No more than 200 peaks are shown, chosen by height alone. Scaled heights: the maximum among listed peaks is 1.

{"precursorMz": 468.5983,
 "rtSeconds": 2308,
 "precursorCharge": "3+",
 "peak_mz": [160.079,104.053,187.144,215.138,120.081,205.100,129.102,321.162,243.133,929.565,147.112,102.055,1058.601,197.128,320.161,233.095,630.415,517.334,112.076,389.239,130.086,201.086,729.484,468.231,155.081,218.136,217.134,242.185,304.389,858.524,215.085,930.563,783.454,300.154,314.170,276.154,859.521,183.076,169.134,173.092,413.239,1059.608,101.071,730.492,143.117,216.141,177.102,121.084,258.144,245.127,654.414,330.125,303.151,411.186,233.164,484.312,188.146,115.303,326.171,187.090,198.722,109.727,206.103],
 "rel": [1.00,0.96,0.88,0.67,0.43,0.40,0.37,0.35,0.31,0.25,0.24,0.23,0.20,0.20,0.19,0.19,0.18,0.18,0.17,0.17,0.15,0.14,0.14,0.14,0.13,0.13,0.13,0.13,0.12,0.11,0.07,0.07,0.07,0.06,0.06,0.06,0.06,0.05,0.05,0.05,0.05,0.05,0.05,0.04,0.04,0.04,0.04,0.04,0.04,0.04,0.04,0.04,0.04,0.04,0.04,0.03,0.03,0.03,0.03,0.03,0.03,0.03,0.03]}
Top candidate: MTLEAEVLKLEK
Confidence: 0.99
Next best: n/a
Molecular formula: C62H110N14O20S | Calculated monoisotopic mass: 1402.7742 Da | Matched intensity: 42% | Bond coverage: 10 of 11 | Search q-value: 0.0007 | From protein: serine--tRNA ligase (PCOR1329_LOCUS30358, A0ABN9SKM7)
Assigned peaks: 102.055 = imm E | 104.053 = imm M | 129.102 = y1-18 | 130.086 = y1-17 | 147.112 = y1 | 205.100 = a2 | 206.103 = a2+i | 215.085 = b2-18 | 233.095 = b2 | 258.144 = y2-18 | 276.154 = y2 | 300.154 = AEV internal | 314.170 = LEA internal | 389.239 = y3 | 413.239 = AEVL internal | 484.312 = LKLE internal | 517.334 = y4 | 630.415 = y5 | 729.484 = y6 | 730.492 = y6+i | 858.524 = y7 | 859.521 = y7+i | 929.565 = y8 | 930.563 = y8+i | 1058.601 = y9 | 1059.608 = y9+i

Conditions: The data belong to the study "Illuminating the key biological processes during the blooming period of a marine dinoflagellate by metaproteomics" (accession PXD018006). Species sampled: Prorocentrum donghaiense. Experimental condition: material: cells (field phytoplankton); setting: coastal sea, dinoflagellate bloom area; extract: tryptic peptides, high-pH reversed-phase fraction. Cleaved with trypsin. Measured on Q Exactive HF (HCD).